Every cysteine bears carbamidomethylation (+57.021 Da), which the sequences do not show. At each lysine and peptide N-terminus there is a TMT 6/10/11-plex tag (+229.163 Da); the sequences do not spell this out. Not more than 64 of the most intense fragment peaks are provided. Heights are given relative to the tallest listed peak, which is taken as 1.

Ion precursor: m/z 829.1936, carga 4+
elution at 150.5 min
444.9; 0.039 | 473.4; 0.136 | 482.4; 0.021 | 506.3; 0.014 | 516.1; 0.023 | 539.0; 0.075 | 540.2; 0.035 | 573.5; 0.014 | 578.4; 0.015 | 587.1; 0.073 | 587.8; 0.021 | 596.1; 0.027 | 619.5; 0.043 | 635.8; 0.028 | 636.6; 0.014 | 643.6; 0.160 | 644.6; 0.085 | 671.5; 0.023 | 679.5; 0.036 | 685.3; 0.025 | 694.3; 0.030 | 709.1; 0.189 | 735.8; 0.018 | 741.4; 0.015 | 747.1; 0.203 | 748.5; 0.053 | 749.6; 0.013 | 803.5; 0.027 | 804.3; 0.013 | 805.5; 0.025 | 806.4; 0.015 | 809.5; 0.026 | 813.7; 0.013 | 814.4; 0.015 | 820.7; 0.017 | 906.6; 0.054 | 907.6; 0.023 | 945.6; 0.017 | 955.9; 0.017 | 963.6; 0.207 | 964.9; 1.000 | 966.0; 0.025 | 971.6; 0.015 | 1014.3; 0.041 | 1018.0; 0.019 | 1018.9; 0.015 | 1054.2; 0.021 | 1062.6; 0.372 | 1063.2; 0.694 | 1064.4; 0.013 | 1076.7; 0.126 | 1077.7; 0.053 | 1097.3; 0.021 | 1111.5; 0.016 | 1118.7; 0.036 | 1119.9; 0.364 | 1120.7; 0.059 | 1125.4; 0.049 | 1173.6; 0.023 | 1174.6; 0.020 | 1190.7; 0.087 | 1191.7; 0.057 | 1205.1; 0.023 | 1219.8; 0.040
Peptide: LYLEGTGINPVPVDLHEQQLSLNQHNR (prob. 0.90)
Calculated monoisotopic mass: 3312.7418 Da
Explained intensity: 61%
Bonds covered: 9 of 26
Organism: Homo sapiens
Residues whose order the peaks leave open: L1-L3, P12-R27
Interpreted peaks:
444.9; 0.039 [?] | 473.4; 0.136 [?] | 482.4; 0.021 [?] | 506.3; 0.014 [?] | 516.1; 0.023 [?] | 539.0; 0.075 [?] | 540.2; 0.035 [?] | 573.5; 0.014 [?] | 578.4; 0.015 [?] | 587.1; 0.073 [?] | 587.8; 0.021 [?] | 596.1; 0.027 [?] | 619.5; 0.043 [b3] | 635.8; 0.028 [?] | 636.6; 0.014 [?] | 643.6; 0.160 [y16^3] | 644.6; 0.085 [?] | 671.5; 0.023 [?] | 679.5; 0.036 [?] | 685.3; 0.025 [?] | 694.3; 0.030 [?] | 709.1; 0.189 [y18^3] | 735.8; 0.018 [?] | 741.4; 0.015 [?] | 747.1; 0.203 [y19^3] | 748.5; 0.053 [b4] | 749.6; 0.013 [b4 iso1] | 803.5; 0.027 [?] | 804.3; 0.013 [?] | 805.5; 0.025 [b5] | 806.4; 0.015 [b5 iso1] | 809.5; 0.026 [?] | 813.7; 0.013 [?] | 814.4; 0.015 [?] | 820.7; 0.017 [?] | 906.6; 0.054 [b6] | 907.6; 0.023 [b6 iso1] | 945.6; 0.017 [?] | 955.9; 0.017 [?] | 963.6; 0.207 [b7] | 964.9; 1.000 [y16^2] | 966.0; 0.025 [?] | 971.6; 0.015 [?] | 1014.3; 0.041 [y17^2] | 1018.0; 0.019 [?] | 1018.9; 0.015 [?] | 1054.2; 0.021 [?] | 1062.6; 0.372 [y18^2] | 1063.2; 0.694 [?] | 1064.4; 0.013 [?] | 1076.7; 0.126 [b8] | 1077.7; 0.053 [b8 iso1] | 1097.3; 0.021 [?] | 1111.5; 0.016 [?] | 1118.7; 0.036 [?] | 1119.9; 0.364 [y19^2] | 1120.7; 0.059 [?] | 1125.4; 0.049 [?] | 1173.6; 0.023 [?] | 1174.6; 0.020 [?] | 1190.7; 0.087 [b9] | 1191.7; 0.057 [b9 iso1] | 1205.1; 0.023 [?] | 1219.8; 0.040 [y10-18]

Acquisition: Sample: Homo sapiens. The sample: run type: fraction series; strain: Jurkat; material: cells; health: T-cell acute lymphoblastic leukemia cell line; time: 4 hours; tmt channels: vehicle (DMSO) x3, ALV1 1 µM, ALV2 1 µM; fraction: 17. Digestion: trypsin. Precursors were fragmented using CID; instrument: Orbitrap Fusion Lumos. Fragments were measured at unit resolution, so match them within 0.5 m/z.